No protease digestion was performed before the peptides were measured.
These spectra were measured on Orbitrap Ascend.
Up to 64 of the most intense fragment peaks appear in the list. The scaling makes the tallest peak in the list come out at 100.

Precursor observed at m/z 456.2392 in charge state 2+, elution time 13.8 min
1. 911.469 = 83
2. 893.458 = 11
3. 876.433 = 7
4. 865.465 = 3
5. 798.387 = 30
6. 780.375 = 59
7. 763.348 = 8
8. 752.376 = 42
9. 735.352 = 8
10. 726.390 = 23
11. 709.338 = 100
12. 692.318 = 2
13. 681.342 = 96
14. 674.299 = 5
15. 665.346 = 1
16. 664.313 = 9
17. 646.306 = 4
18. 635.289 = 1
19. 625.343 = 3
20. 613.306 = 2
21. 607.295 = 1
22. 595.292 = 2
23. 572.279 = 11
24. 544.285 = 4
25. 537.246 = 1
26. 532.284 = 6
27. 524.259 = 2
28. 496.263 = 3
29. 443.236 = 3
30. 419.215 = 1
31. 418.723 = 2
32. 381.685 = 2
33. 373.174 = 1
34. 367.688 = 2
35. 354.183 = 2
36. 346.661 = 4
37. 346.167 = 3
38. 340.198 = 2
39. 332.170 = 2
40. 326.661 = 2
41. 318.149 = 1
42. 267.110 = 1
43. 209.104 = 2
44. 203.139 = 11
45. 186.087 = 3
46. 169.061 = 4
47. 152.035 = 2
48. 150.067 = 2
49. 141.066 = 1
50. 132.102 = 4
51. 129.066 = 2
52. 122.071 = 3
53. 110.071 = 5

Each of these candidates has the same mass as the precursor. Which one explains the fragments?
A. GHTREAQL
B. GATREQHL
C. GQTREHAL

Option C. For the b and y ions, the match counts are 3 for A, 3 for B and 10 for C.

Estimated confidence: firm
Explained peaks: b6 at 709.34, a6 at 681.34, prec at 911.47, b7 at 780.38, a7 at 752.38, y6 at 726.39, b5 at 572.28, y2 at 203.14, b7-NH3 at 763.35, imm H at 110.07, b2-NH3 at 169.06, y1 at 132.10, b6-NH3^2+ at 346.66, a5 at 544.29, b6-H2O^2+ at 346.17, b2 at 186.09, b4 at 443.24, y5 at 625.34, b7-H2O^2+ at 381.69, b6-NH3 at 692.32, y3 at 340.20, y7-H2O^2+ at 418.72, internal-HA at 209.10, internal-TREH at 524.26, y7-NH3^2+ at 419.22, internal-EH at 267.11